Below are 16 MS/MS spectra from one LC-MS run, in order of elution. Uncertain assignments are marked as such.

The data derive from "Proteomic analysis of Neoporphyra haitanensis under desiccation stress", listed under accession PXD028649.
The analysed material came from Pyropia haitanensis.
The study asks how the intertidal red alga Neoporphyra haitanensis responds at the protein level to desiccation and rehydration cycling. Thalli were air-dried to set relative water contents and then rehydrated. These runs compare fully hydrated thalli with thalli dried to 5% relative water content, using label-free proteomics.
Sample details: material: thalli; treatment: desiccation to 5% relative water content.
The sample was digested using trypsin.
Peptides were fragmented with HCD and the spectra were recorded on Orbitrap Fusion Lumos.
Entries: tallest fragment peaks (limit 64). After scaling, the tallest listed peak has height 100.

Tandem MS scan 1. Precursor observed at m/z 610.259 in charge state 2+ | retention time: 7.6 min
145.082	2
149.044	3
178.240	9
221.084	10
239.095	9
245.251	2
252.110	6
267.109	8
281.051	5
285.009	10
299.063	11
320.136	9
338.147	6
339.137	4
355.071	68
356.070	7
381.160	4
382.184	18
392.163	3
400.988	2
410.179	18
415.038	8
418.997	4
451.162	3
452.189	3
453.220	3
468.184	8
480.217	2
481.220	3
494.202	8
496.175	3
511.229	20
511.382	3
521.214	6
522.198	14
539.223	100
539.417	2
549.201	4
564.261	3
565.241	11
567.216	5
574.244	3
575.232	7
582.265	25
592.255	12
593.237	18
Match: no confident match
Precursor neutral mass: 1218.503 Da

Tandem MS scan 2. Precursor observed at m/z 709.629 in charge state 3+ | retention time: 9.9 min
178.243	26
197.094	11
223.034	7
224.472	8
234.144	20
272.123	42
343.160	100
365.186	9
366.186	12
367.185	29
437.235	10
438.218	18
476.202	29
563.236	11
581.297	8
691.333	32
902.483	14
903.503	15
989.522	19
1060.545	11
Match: no confident match
Precursor neutral mass: 2125.865 Da

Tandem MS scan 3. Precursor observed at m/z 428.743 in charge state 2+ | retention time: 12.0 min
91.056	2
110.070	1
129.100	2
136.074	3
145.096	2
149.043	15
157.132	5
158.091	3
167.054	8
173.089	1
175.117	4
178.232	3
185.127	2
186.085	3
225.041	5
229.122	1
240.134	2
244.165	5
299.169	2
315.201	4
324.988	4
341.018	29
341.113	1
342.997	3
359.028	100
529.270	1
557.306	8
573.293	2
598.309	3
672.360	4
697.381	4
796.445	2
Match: ALVEEAPK - weak, 55%
Precursor neutral mass: 855.471 Da
Annotation: 157.132 [a2], 244.165 [y2], 315.201 [y3], 672.360 [y6], 129.100 [y1-H2O], 573.293 [y5], 185.127 [b2]

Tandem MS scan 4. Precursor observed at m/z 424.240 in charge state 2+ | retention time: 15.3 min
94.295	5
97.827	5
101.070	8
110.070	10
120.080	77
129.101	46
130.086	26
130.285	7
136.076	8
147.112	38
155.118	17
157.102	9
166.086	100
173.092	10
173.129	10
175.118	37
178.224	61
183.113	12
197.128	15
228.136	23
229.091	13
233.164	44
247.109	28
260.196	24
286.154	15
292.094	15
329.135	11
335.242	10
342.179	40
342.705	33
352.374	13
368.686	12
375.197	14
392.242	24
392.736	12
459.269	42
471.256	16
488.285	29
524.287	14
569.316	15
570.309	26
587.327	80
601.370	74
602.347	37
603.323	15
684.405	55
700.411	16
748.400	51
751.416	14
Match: VM(ox)LNNLK - strong, 90%
Molecular formula: C36H66N10O11S; Backbone bonds with an ion: 5 of 6; Precursor neutral mass: 846.465 Da
Annotation: 601.370 [y5], 684.405 [y6-CH4SO], 748.400 [y6], 129.101 [y1-H2O], 342.179 [b3-H2O], 147.112 [y1], 488.285 [y4], 247.109 [b2], 130.086 [y1-NH3], 260.196 [y2], 471.256 [y4-NH3], 183.113 [b2-CH4SO]

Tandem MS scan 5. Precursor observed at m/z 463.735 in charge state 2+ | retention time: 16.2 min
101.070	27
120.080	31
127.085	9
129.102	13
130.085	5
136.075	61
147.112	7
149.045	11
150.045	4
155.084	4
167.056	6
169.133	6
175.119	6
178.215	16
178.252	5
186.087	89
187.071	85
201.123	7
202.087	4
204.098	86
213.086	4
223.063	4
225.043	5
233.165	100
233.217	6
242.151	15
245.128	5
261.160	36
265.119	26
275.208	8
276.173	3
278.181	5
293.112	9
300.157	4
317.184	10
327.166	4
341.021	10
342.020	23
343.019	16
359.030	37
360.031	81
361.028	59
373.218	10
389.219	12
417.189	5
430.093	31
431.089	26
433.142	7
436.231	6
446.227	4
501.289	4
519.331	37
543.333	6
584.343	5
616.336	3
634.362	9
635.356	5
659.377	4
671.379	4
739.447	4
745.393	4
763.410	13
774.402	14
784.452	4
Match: YEDPFKK - moderate, 70%
Precursor neutral mass: 925.455 Da
Annotation: 136.075 [Imm-Y], 519.331 [y4], 120.080 [Imm-F], 265.119 [a2], 129.102 [y1-H2O], 763.410 [y6], 634.362 [y5], 293.112 [b2], 275.208 [y2], 147.112 [y1], 130.085 [y1-NH3], 745.393 [y6-H2O], 616.336 [y5-H2O]

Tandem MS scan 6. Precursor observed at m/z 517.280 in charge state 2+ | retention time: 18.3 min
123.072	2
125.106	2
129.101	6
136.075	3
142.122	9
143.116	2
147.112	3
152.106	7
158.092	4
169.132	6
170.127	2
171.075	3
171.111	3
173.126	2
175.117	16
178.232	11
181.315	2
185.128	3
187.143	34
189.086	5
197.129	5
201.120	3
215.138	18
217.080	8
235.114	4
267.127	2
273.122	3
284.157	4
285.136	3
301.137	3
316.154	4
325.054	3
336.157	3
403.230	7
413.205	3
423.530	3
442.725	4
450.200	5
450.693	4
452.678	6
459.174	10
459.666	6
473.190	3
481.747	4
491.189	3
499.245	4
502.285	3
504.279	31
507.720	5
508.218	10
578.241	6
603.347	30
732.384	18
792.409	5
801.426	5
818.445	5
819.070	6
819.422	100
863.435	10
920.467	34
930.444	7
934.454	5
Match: LTSEVTLDR - very strong, 99%
Molecular formula: C43H76N12O17; Backbone bonds with an ion: 7 of 8; Precursor neutral mass: 1032.545 Da
Annotation: 819.422 [y7], 187.143 [a2], 920.467 [y8], 504.279 [y4], 603.347 [y5], 215.138 [b2], 732.384 [y6], 175.117 [y1], 217.080 [internal SE], 403.230 [y3], 197.129 [b2-H2O], 189.086 [internal TS], 284.157 [b3-H2O], 158.092 [y1-NH3], 273.122 [y2-NH3], 171.075 [internal TS-H2O], 413.205 [b4-H2O]

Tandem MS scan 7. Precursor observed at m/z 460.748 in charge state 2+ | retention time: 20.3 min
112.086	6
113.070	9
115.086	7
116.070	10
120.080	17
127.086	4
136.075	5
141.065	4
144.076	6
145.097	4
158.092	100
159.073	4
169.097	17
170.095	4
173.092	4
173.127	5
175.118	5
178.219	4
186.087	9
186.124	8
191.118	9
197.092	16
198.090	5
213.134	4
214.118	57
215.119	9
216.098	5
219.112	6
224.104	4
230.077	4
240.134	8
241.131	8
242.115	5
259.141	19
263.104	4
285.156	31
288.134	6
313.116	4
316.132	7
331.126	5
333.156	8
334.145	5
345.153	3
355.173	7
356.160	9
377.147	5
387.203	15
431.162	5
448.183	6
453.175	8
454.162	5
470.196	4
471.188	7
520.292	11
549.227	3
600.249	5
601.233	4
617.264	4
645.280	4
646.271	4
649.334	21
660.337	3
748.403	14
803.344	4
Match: ATVEMTIR - weak, 60%
Precursor neutral mass: 919.481 Da
Annotation: 158.092 [y1-NH3], 649.334 [y5], 748.403 [y6], 520.292 [y4], 112.086 [Imm-R-NH3], 175.118 [y1], 145.097 [a2], 173.092 [b2]

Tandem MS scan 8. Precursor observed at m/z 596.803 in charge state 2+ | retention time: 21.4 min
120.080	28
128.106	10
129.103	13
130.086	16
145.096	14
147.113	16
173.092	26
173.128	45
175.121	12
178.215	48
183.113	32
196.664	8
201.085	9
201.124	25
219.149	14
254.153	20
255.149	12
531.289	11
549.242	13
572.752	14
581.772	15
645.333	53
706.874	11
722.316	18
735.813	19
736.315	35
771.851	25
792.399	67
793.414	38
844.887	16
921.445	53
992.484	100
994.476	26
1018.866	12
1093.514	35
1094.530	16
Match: VTAEFNEINR - very strong, 99%
Molecular formula: C51H81N15O18; Backbone bonds with an ion: 6 of 9; Precursor neutral mass: 1191.591 Da
Annotation: 992.484 [y8], 792.399 [y6], 921.445 [y7], 645.333 [y5], 173.128 [a2], 183.113 [b2-H2O], 120.080 [Imm-F], 173.092 [internal TA], 201.124 [b2], 254.153 [b3-H2O], 145.096 [internal TA-CO], 175.121 [y1], 531.289 [y4]

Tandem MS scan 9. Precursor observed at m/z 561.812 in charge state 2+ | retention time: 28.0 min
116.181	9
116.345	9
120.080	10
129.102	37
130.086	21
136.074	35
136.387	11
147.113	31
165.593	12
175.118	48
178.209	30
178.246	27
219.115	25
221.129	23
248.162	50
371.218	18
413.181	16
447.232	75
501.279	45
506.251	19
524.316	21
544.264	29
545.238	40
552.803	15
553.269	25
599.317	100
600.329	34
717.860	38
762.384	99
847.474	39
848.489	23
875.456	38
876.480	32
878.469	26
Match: RVDLDYLTK - moderate, 75%
Precursor neutral mass: 1121.609 Da
Annotation: 599.317 [b5], 762.384 [b6], 248.162 [y2], 847.474 [a7], 875.456 [b7], 129.102 [y1-H2O], 136.074 [Imm-Y], 147.113 [y1], 524.316 [y4], 130.086 [y1-NH3], 552.803 [precursor-H2O++]

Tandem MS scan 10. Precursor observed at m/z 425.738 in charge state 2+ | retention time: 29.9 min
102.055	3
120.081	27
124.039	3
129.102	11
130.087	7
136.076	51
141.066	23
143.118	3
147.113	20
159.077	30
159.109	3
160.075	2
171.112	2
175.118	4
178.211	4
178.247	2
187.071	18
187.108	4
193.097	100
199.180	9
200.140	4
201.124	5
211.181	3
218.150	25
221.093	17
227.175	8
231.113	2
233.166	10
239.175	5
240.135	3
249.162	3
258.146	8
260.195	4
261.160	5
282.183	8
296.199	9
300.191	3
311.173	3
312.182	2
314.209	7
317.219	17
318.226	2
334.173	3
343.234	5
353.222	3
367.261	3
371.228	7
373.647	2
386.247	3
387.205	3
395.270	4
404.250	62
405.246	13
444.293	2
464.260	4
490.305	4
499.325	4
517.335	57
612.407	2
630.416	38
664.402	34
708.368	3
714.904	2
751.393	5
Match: GEFLSGIK - very strong, 98%
Molecular formula: C39H63N9O12; Backbone bonds with an ion: 6 of 7; Precursor neutral mass: 849.461 Da
Annotation: 404.250 [y4], 517.335 [y5], 664.402 [y6], 159.077 [a2], 120.081 [Imm-F], 147.113 [y1], 187.071 [b2], 317.219 [y3], 129.102 [y1-H2O], 258.146 [internal LSG], 371.228 [internal LSGI], 130.087 [y1-NH3], 260.195 [y2], 499.325 [y5-H2O], 102.055 [Imm-E], 240.135 [internal LSG-H2O], 300.191 [y3-NH3]

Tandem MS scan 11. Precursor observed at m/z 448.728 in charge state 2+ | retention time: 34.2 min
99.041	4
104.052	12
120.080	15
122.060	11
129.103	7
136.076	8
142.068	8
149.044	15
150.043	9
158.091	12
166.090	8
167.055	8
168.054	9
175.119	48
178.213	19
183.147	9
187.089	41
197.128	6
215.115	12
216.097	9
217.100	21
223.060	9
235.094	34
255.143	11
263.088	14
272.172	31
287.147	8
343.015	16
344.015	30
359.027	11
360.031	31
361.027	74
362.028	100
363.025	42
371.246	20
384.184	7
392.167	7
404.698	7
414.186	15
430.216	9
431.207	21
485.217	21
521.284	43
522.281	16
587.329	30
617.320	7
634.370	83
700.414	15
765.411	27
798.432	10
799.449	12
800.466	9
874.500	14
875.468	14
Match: MMLAFQR - moderate, 65%
Precursor neutral mass: 895.441 Da
Annotation: 634.370 [y5], 175.119 [y1], 521.284 [y4], 235.094 [a2], 765.411 [y6], 120.080 [Imm-F], 263.088 [b2], 104.052 [Imm-M], 158.091 [y1-NH3]

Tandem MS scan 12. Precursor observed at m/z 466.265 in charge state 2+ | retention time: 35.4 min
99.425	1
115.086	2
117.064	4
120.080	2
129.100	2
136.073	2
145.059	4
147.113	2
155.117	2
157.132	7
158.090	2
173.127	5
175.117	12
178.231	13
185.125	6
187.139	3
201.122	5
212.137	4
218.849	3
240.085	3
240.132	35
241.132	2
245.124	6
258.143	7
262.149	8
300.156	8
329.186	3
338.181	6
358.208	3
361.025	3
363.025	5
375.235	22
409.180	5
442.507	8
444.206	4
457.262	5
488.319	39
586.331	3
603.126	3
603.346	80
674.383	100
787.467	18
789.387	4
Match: no peptide assigned
Precursor neutral mass: 930.515 Da

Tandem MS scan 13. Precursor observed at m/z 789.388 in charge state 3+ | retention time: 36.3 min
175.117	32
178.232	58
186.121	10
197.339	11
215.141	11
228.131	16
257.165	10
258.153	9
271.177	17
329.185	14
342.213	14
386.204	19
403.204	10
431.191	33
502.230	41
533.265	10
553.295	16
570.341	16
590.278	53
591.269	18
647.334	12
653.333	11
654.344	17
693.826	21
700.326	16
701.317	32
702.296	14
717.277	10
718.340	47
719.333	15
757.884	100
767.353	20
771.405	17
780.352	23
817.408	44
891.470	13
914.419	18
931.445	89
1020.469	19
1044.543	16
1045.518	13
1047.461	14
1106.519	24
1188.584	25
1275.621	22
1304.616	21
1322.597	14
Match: AGITNLTGYEASGSINVQGEEQK - strong, 90%
Molecular formula: C99H160N28O39; Backbone bonds with an ion: 9 of 22; Precursor neutral mass: 2365.142 Da
Annotation: 931.445 [y8], 590.278 [y5], 718.340 [y6], 817.408 [y7], 701.317 [y6-NH3], 1188.584 [y11], 1275.621 [y12], 1304.616 [b14-H2O], 386.204 [y3-H2O], 914.419 [y8-NH3], 654.344 [b7-NH3], 700.326 [y6-H2O], 1044.543 [y9], 553.295 [b6-NH3], 1322.597 [b14], 329.185 [internal ITN], 891.470 [b9], 215.141 [internal IT], 533.265 [y4]

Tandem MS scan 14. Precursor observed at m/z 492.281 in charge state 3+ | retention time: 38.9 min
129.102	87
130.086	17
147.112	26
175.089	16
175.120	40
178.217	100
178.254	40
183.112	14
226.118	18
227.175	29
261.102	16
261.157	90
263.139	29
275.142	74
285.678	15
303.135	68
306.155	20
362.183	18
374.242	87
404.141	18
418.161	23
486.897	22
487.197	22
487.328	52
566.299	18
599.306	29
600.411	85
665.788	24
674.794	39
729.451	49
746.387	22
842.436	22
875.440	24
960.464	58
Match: LKQDNFELLLNK - very strong, 99%
Molecular formula: C67H111N17O20; Backbone bonds with an ion: 6 of 11; Precursor neutral mass: 1473.821 Da
Annotation: 261.157 [y2], 374.242 [y3], 129.102 [y1-H2O], 600.411 [y5], 487.328 [y4], 729.451 [y6], 147.112 [y1], 875.440 [b7], 746.387 [b6], 130.086 [y1-NH3]

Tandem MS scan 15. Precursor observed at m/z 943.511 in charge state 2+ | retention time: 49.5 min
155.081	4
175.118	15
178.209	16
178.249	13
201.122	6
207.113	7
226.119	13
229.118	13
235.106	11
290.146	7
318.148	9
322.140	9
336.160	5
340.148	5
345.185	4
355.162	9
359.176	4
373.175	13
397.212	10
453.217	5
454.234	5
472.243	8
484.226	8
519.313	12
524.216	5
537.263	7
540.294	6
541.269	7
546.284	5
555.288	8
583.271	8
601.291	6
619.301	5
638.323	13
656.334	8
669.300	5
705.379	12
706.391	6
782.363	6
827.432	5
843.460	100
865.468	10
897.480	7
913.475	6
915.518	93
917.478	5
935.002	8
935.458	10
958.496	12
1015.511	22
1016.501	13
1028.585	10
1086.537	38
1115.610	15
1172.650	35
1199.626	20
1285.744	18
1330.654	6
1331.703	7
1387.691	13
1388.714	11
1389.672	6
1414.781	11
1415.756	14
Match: GSVEVELGSIPLGESATIK - very strong, 99%
Molecular formula: C82H140N20O30; Backbone bonds with an ion: 9 of 18; Precursor neutral mass: 1885.007 Da
Annotation: 915.518 [y9], 1172.650 [y12], 1285.744 [y13], 1115.610 [y11], 226.119 [b3-H2O], 373.175 [b4], 519.313 [y5], 705.379 [y7], 1414.781 [y14], 1028.585 [y10], 355.162 [b4-H2O], 583.271 [b6-H2O], 472.243 [b5], 935.002 [precursor-NH3++], 601.291 [b6], 454.234 [b5-H2O]
Further peaks fit a co-eluting peptide: YATYGMLAGDPSILEER/2 at m/z 943.45, with 175.118 [y1], 235.106 [b2], 843.460 [y7], 1015.511 [y9], 1086.537 [y10], 1199.626 [y11], 1387.691 [y13]

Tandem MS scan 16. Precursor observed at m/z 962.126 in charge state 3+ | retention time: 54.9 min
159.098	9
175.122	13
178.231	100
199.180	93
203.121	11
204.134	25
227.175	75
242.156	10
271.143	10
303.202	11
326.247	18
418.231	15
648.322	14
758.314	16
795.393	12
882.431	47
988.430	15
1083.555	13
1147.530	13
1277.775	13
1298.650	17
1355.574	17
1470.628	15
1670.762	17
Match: LIVMYDDNHISIDGSTDISFTEDVGK - strong, 90%
Molecular formula: C125H194N30O46S; Backbone bonds with an ion: 9 of 25; Precursor neutral mass: 2883.356 Da
Annotation: 199.180 [a2], 227.175 [b2], 882.431 [y8], 204.134 [y2], 326.247 [b3], 1670.762 [y16], 418.231 [y4], 648.322 [y6], 795.393 [y7], 303.202 [y3]